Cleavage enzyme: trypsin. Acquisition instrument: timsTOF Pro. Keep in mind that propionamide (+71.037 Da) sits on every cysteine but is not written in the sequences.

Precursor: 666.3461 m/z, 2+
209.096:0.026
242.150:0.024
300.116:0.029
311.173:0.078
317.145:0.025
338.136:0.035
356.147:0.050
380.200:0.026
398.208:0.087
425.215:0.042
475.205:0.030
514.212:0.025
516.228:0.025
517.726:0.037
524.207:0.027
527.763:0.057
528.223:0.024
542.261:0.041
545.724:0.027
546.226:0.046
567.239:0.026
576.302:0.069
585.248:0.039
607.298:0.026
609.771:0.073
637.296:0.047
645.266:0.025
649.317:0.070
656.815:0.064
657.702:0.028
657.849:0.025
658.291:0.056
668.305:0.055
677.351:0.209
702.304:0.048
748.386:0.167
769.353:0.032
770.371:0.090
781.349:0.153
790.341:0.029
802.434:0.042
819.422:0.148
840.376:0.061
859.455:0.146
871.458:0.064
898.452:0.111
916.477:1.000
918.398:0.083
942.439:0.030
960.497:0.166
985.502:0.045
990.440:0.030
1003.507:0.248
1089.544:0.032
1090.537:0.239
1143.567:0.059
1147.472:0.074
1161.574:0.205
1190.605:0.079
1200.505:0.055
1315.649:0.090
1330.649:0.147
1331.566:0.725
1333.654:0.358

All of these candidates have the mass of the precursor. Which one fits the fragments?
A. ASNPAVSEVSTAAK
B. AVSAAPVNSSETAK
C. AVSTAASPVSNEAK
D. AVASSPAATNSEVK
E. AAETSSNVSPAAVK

D

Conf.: confident, 99%
What each peak is:
916.477	y9
1003.507	y10
1090.537	y11
677.351	y6
1161.574	y12
748.386	y7
819.422	y8
898.452	y9-H2O
398.208	b5-H2O
311.173	b4-H2O
576.302	y5
1143.567	y12-H2O
985.502	y10-H2O
542.261	internal-PAATNS
242.150	b3